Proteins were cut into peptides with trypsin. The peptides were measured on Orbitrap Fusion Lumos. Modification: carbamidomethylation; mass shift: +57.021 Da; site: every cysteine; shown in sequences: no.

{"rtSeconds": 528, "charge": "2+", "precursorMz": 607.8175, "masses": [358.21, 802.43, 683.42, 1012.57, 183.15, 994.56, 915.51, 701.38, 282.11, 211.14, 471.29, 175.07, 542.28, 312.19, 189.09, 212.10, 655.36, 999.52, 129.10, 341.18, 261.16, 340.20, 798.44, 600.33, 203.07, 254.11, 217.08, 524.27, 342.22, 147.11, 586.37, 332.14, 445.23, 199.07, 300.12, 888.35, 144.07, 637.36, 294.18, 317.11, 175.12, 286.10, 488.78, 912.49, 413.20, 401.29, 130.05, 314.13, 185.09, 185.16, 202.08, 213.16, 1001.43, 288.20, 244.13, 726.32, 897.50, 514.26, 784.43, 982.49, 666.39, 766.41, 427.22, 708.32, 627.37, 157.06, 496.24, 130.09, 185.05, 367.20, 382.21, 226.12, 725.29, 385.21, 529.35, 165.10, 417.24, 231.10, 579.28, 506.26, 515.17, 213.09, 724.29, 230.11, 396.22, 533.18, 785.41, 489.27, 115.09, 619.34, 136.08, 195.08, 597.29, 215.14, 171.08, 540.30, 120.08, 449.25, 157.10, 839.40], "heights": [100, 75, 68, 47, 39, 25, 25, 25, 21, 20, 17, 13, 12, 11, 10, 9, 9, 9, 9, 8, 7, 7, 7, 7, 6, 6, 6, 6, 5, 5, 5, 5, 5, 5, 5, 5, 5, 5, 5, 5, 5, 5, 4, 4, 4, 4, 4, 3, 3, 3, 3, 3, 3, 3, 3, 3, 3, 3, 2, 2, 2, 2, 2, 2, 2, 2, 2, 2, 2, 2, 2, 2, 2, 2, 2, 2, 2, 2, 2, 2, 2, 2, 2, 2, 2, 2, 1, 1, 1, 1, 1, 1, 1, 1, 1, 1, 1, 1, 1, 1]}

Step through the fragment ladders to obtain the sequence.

Precursor at m/z 607.8175 and 2+, hence neutral mass 1213.620 Da.

Beginning at water plus a proton (19.018), read the y ions from the C-terminus:
y1 147.11: +128.09 = K
y2 261.16: +114.05 = N
y3 358.21: +97.05 = P
y4 471.29: +113.08 = L/I
y5 600.33: +129.04 = E
y6 701.38: +101.05 = T
y7 802.43: +101.05 = T
y8 915.51: +113.08 = L/I
y9 1012.57: +97.06 = P
Subtracting the last y ion from MH+: 202.06 = perhaps A + M, or D + S (order unknown)

b-ion ladder, read starting at the N-terminus, from a single proton (1.007):
b2 203.07: +202.06 = perhaps A + M, or D + S (order unknown)
b3 300.12: +97.05 = P

The steps fix (202.06 Da)PLTTELPNK, where a mass stands for residues that they leave open. Leu and Ile weigh the same, so both are written L.

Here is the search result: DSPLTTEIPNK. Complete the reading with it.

- DS: calculated 202.059, observed 202.06
Calculated mass 1213.619 Da; observed 1213.620 Da.

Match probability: 0.99
Peak labels:
- y3, 358.21
- y7, 802.43
- y9, 1012.57
- int PL-CO, 183.15
- y9-H2O, 994.56
- y8, 915.51
- y6, 701.38
- b3-H2O, 282.11
- int PL, 211.14
- y4, 471.29
- a2, 175.07
- int PLTTE, 542.28
- int PLT, 312.19
- int PN, 212.10
- int PLTTEI, 655.36
- y1-H2O, 129.10
- y3-NH3, 341.18
- y2, 261.16
- y3-H2O, 340.20
- y5, 600.33
- b2, 203.07
- y1, 147.11
- int TTE, 332.14
- int LTTE, 445.23
- b3, 300.12
- int PLT-H2O, 294.18
- int TTE-H2O, 314.13
- int SP, 185.09
- y2-NH3, 244.13
- y8-H2O, 897.50
- b5-H2O, 496.24
- y1-NH3, 130.09
- b2-H2O, 185.05
- int TE, 231.10
- int TE-H2O, 213.09
- y7-NH3, 785.41
- b6-H2O, 597.29
- int LT, 215.14
- y8-H2O^2+, 449.25
- int SP-CO, 157.10